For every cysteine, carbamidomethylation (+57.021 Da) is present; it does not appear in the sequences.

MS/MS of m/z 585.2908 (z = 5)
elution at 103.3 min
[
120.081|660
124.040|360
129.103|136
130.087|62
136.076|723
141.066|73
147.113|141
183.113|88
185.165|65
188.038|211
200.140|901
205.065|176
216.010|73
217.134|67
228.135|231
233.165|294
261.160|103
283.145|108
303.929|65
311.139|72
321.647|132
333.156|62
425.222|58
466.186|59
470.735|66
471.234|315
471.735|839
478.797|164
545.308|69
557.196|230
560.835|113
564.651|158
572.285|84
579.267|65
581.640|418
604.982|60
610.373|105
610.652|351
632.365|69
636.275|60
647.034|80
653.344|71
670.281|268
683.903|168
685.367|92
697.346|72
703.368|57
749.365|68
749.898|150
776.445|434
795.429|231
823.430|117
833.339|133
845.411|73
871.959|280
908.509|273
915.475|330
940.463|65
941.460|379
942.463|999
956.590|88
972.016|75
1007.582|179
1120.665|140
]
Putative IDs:
* VHCCLYFISPFGHGLRPLDVEFMK, 90%
Elemental formula: C135H200N34O33S3
Monoisotopic mass: 2921.4179 Da
Matched intensity: 32%
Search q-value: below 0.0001
Protein's organism: Mus musculus
Neutral mass: 2921.418 Da
Fragment matches:
m/z 120.08: immonium F
m/z 129.10: y_1-H2O+
m/z 130.09: y_1-NH3+
m/z 136.08: immonium Y
m/z 147.11: y_1+
m/z 425.22: y_3+
m/z 557.20: b_4+
m/z 581.64: y_15+++
m/z 610.65: y_16+++
m/z 670.28: b_5+
m/z 749.90: y_13++
m/z 823.43: y_14++
m/z 833.34: b_6+
m/z 871.96: y_15++
m/z 915.48: y_16++
m/z 972.02: y_17++
Likely interfering peptide: GM[Oxidation]GGAFVLVLYDEIKK (3+, m/z 585.98): b_2+ 205.07, y_5+ 632.37, b_8+ 749.37, y_6+ 795.43, y_7+ 908.51, y_8+ 1007.58, y_9+ 1120.67

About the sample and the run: Biological source: Mus musculus. Sample details: genotype: wild type; health: healthy. Proteolytic enzyme: trypsin. Instrument: Q Exactive HF-X, HCD.